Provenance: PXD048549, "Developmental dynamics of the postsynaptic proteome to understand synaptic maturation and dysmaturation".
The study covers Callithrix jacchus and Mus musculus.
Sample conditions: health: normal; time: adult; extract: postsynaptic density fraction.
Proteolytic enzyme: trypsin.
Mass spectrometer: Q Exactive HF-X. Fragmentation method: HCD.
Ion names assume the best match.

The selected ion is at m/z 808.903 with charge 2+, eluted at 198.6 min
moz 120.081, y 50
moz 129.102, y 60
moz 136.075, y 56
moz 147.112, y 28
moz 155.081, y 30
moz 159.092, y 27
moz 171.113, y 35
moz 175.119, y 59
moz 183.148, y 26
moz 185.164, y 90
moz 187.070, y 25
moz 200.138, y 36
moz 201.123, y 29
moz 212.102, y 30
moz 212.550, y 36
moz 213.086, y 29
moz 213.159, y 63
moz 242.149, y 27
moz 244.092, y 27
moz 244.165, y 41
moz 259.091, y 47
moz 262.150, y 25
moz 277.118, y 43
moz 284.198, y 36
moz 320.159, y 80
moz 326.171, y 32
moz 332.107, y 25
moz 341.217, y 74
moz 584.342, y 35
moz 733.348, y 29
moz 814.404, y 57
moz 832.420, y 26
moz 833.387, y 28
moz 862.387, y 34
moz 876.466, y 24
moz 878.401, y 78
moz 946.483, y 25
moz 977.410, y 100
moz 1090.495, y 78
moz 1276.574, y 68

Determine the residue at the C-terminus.
R (arginine).

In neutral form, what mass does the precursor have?
The value is 1615.791 Da, the product of (m/z − 1.00728) and 2.

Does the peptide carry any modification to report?
None to report.

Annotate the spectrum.
175.119 y_1 | 262.150 y_2 | 733.348 y_6 | 862.387 y_7 | 977.410 y_8 | 1090.495 y_9 | 1276.574 y_10 | 213.159 b_2 | 341.217 b_3 | 185.164 a_2 | 159.092 imm(W)

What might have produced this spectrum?
VIQWLDENEEVSR - very high

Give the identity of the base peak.
m/z 977.410 corresponds to y_8, i.e. the last 8 residues (DENEEVSR), charge 1+.